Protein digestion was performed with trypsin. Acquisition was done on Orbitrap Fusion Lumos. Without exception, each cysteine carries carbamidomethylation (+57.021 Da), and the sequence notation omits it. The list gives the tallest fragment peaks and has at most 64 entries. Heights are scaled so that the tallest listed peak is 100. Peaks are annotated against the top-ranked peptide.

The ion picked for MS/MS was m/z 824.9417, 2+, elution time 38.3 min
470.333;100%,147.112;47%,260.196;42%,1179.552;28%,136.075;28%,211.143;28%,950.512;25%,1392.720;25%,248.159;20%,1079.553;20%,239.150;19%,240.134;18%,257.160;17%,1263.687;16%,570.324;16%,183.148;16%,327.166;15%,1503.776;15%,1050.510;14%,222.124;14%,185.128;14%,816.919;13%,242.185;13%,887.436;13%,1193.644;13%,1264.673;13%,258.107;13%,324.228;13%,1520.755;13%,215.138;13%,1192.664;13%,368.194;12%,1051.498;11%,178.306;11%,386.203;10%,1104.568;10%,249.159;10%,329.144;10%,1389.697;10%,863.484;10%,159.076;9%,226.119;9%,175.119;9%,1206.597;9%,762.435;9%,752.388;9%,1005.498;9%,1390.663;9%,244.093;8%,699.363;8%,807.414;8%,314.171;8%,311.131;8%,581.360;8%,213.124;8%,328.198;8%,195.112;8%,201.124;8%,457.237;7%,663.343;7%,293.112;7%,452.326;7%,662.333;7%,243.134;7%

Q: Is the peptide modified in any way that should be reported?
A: The answer is no.

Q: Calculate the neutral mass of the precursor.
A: The neutral mass is 1647.869 Da, from (m/z − 1.00728) × 2.

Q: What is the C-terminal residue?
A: K = lysine.

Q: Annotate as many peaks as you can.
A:
  136.075 immonium Y
  147.112 y1
  183.148 internal PL-CO
  185.128 internal AL
  211.143 internal PL
  215.138 internal LE-CO
  239.150 b2-H2O
  240.134 b2-NH3
  242.185 y2-H2O
  243.134 internal LE
  257.160 b2
  258.107 internal QE
  260.196 y2
  293.112 internal YE
  314.171 internal EAL
  324.228 internal PLL
  329.144 internal QEA
  368.194 b3-H2O
  386.203 b3
  457.237 b4
  470.333 y4
  570.324 b5
  581.360 y5-H2O
  699.363 b6
  752.388 y13-NH3++
  762.435 y6
  863.484 y7
  887.436 b8
  950.512 y8
  1050.510 b9
  1079.553 y9
  1179.552 b10
  1263.687 y11
  1389.697 b12
  1392.720 y12
  1503.776 y13-NH3
  1520.755 y13

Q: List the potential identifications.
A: KQEALESTYEPLLK
Conf.: confident

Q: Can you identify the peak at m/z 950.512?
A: m/z: 950.512 | Ion: y8 | Description: the last 8 residues (STYEPLLK), charge 1+